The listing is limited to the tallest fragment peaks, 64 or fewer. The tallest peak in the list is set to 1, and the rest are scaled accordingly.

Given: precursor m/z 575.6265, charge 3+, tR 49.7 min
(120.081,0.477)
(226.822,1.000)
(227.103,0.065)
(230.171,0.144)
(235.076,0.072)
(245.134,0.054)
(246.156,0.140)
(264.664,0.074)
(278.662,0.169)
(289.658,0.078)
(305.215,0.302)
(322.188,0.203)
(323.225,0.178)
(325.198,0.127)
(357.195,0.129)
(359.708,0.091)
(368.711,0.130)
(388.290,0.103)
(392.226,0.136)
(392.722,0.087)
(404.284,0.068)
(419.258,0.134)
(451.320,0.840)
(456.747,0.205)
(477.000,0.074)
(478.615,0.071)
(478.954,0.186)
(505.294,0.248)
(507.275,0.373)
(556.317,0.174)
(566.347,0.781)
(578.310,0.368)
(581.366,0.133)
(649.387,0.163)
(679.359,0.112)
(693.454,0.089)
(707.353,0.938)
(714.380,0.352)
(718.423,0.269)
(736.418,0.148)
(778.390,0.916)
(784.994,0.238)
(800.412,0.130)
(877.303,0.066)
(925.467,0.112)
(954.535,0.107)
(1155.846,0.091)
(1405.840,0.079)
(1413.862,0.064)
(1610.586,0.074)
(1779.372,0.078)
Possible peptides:
* [TMTpro]-SDAEAFSM[Oxidation]DK[TMTpro] (very strong)
Modified residues: a TMTpro tag on the N-terminus, oxidation on M8 and a TMTpro tag on K10 | Chemical formula: C61[13C]14H119N13[15N]4O26S | Theoretical neutral mass: 1723.8584 Da | Error: -0.4 ppm | Bond coverage: 8 of 9 | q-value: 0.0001 | Measured neutral mass: 1723.858 Da
Labelled peaks:
451.32	y1
566.35	y2
357.20	y3^2+
800.41	y4
507.28	b2
578.31	b3
707.35	b4
778.39	b5
925.47	b6
649.39	y3-64
325.20	y3-64^2+
736.42	y4-64
679.36	a4
235.08	internal-SM[Oxidation]
120.08	immonium F
305.22	cleaved tag

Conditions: Proteolysis was carried out with trypsin. Note that the instrument was Orbitrap Fusion Lumos.